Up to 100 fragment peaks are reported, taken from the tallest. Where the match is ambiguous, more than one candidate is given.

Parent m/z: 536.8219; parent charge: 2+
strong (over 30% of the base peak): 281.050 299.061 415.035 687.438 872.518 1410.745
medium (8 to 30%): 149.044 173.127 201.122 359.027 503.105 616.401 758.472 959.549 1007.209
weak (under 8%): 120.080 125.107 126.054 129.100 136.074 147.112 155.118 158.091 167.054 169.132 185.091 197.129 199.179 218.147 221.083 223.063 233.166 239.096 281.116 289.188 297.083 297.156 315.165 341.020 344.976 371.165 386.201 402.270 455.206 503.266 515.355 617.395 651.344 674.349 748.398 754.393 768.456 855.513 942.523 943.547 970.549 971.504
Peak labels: y1 at 147.112 | y2 at 218.147 | y3 at 289.188 | y4 at 402.270 | y5 at 515.355 | y6 at 616.401 | y7 at 687.438 | y8 at 758.472 | y9 at 872.518 | y10 at 959.549 | b2 at 201.122 | b3 at 315.165 | b4 at 386.201 | y1-H2O at 129.100 | y10-NH3 at 942.523 | b3-H2O at 297.156 | a2 at 173.127
Interpretation: LSNAATLLAAK, 99%
Calculated monoisotopic mass: 1071.6288 Da | Share of listed intensity explained: 35% | Cleavages seen: 10 of 10 | Protein match: Activator protein 4 (crp, Q9V406) | Protein positions: 244-254 | Observed mass: 1071.629 Da

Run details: The sample comes from Drosophila melanogaster. Sample details: strain: S2 cells; material: nuclear extract; extract: immunoprecipitation eluate. The proteins were cleaved with trypsin. Which instrument? Orbitrap Fusion Lumos.